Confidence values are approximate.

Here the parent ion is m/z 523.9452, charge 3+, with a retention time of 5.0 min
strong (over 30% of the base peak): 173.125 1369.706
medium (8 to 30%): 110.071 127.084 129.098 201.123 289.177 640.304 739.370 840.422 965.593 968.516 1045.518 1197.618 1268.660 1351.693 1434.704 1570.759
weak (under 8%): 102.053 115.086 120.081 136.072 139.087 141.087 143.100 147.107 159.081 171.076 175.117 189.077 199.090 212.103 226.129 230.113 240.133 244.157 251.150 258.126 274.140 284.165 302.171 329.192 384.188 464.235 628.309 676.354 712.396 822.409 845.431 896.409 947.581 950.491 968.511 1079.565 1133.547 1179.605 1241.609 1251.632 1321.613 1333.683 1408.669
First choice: SITATQKTVDGPSHK (0.50); or SLTATQKTVDGPSHK (0.50)
Neutral mass: 1568.814 Da
Identified fragments, assuming the first: y6 (640.304), y7 +V (739.370), y8 +T (840.422), y9 +K (968.516), y11 +TQ (1197.618), y12 +A (1268.660), y13 +T (1369.706), b2 +SI (201.123), b3 +T (302.171), y8-H2O (822.409), y11-H2O (1179.605), y12-NH3 (1251.632), y13-H2O (1351.693), y13-H2O++ (676.354), b7-H2O (712.396), internal TQ-H2O (212.103), internal TQ (230.113), internal TAT (274.140), imm. H (110.071)

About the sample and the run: Enzyme: trypsin.